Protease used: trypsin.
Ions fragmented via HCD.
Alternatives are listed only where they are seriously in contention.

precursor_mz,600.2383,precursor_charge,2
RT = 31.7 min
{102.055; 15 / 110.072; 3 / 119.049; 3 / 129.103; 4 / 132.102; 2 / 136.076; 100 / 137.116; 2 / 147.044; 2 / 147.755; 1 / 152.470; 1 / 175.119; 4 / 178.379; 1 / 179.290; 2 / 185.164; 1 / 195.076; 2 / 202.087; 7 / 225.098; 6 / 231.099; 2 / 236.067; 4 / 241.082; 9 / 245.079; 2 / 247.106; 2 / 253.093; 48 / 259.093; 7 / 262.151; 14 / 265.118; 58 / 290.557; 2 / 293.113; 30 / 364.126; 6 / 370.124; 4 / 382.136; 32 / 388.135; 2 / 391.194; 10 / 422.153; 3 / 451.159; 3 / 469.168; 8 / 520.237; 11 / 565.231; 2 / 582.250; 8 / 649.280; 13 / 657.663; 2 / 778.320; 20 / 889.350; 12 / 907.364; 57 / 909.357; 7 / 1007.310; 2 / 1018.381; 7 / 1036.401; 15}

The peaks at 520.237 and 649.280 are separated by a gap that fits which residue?
The peaks are 129.043 apart, matching glutamate (E) with residue mass 129.043.

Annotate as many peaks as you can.
175.119 [y1 +R], 262.151 [y2 +S], 391.194 [y3 +Q(deam)], 520.237 [y4 +E], 649.280 [y5 +E], 778.320 [y6 +E], 907.364 [y7 +E], 1036.401 [y8 +E], 293.113 [b2 +YE], 422.153 [b3 +E], 889.350 [y7-H2O], 265.118 [a2], 231.099 [internal-EE-CO], 241.082 [internal-EE-H2O], 259.093 [internal-EE], 370.124 [internal-EEE-H2O], 388.135 [internal-EEE], 102.055 [immonium E], 136.076 [immonium Y]

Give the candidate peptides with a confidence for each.
YEEEEEQ(deam)SR, 99%

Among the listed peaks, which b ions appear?
b2 and b3.

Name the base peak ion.
It is immonium Y at m/z 136.076: the immonium ion of tyrosine.

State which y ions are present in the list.
y1, y2, y3, y4, y5, y6, y7 and y8.